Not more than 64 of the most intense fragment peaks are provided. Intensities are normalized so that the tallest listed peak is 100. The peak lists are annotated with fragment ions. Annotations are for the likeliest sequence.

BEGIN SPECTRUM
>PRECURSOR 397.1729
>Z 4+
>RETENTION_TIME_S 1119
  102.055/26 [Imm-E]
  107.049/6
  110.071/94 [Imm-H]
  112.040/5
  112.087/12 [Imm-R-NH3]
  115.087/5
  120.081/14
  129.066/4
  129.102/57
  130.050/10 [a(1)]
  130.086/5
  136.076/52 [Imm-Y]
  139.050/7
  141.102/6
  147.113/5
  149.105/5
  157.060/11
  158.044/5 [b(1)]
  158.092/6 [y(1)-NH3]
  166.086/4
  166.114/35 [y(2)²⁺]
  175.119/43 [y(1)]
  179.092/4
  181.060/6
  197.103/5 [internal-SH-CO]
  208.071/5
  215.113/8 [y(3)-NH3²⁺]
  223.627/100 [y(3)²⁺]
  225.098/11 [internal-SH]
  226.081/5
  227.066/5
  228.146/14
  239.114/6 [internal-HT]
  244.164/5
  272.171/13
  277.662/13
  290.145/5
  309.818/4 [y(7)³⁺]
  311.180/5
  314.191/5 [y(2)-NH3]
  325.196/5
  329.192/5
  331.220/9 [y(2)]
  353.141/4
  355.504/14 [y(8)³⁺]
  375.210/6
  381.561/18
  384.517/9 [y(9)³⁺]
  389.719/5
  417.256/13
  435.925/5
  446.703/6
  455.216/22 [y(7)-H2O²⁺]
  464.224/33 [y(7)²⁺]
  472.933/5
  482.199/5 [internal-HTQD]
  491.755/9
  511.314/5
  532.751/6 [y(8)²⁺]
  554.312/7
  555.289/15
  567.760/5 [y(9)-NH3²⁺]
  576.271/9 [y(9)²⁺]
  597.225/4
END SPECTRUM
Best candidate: [+27.9949]-ENYSHHTQDDRR
Posterior probability: 0.70
Runners-up: something unlisted (0.30)

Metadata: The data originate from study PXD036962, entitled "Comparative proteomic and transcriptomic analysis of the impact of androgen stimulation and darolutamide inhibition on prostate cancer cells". Sample origin: Homo sapiens. Digest: trypsin. Data were collected with HCD fragmentation on Q Exactive Plus.